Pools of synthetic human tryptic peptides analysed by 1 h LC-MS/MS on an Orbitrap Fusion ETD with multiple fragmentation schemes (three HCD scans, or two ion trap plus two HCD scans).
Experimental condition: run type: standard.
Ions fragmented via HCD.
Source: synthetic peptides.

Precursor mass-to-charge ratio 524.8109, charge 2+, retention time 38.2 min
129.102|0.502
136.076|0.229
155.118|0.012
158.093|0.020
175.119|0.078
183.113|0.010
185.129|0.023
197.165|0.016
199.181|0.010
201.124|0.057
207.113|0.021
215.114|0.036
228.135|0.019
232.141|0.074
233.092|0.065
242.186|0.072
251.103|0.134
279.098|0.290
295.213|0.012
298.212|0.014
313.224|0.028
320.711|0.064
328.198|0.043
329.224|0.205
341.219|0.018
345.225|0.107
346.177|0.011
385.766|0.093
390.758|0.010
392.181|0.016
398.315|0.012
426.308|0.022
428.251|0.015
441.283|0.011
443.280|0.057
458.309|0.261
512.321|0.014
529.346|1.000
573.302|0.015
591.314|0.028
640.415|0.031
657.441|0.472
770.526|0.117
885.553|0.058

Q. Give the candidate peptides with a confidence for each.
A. YDIKALIGR - 0.99

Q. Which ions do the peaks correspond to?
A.
175.119: y1
232.141: y2
345.225: y3
458.309: y4
529.346: y5
657.441: y6
329.224: y6^2
770.526: y7
385.766: y7^2
885.553: y8
443.280: y8^2
279.098: b2
392.181: b3
591.314: b5
158.093: y1-NH3
215.114: y2-NH3
328.198: y3-NH3
441.283: y4-NH3
512.321: y5-NH3
640.415: y6-NH3
320.711: y6-NH3^2
573.302: b5-H2O
251.103: a2
185.129: int(AL)
242.186: int(IK)
298.212: int(ALI)
313.224: int(IKA)
426.308: int(IKAL)
428.251: int(DIKA)
136.076: Imm-Y

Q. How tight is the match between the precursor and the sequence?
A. The theoretical m/z is 524.8111, which gives an error of -0.4 ppm.